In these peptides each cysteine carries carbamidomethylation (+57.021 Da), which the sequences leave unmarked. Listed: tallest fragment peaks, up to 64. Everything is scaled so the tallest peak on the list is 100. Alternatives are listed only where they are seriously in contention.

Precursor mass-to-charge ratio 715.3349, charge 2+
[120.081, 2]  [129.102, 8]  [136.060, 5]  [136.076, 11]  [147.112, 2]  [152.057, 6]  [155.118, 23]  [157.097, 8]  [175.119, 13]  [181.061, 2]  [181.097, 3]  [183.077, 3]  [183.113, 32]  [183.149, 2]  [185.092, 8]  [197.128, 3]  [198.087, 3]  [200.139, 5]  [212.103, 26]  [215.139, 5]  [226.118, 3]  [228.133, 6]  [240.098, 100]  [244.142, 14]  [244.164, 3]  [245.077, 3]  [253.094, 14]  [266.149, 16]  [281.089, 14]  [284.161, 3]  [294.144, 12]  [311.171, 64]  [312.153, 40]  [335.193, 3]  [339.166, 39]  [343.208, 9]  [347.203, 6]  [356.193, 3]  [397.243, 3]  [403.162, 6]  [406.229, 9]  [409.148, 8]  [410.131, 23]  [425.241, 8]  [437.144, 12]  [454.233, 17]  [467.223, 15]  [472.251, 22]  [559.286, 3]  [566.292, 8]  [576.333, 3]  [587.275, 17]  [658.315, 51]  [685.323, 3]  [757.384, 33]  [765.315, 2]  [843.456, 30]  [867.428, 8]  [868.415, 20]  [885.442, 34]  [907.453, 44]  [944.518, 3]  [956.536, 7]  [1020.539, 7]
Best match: S(ph)IELPSM(ox)AVASTK
P(correct): 99%
Alternative assignments: none
Modifications: phosphorylation on S1 and oxidation on M7
Elemental formula: C57H101N14O24PS
Precursor mass error: -1.3 ppm
Matched intensity: 30%
Bonds covered: 7 of 12
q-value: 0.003
Species: Mus musculus
Measured neutral mass: 1428.655 Da
Peptide ends: one end was not made by the enzyme
Stretches of unproven order: S1-I2, P5-M7, A8-V9, S11-T12
Ions assigned:
907.453: y9+
312.153: b3-H3PO4+
183.113: b2-H3PO4+
843.456: y9-CH4SO+
410.131: b3+
454.233: y9++
253.094: a2+
281.089: b2+
406.229: y4+
129.102: y1-H2O+
566.292: y11-H2O++
425.241: b4-H3PO4+
1020.539: y10+
956.536: y10-CH4SO+
403.162: internal-PSM(ox)A
335.193: y3+
576.333: y6+
147.112: y1+

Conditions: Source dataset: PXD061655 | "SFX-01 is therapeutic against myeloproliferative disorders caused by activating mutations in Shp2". Organism of origin: Mus musculus. CD11b+ bone marrow cells lysed in 8 M urea with phosphatase inhibitors; 110 µg protein trypsin-digested; desalting and TiO2 phosphopeptide enrichment on AssayMAP Bravo; nanoLC (60 min gradient) on Q Exactive Plus, data-dependent top15. Recorded for this sample: material: CD11b+ myeloid bone marrow cells; genotype: Ptpn11 D61G heterozygous; time: 2 h; medium: serum-free medium; extract: TiO2-enriched phosphopeptides. The digest was prepared with trypsin.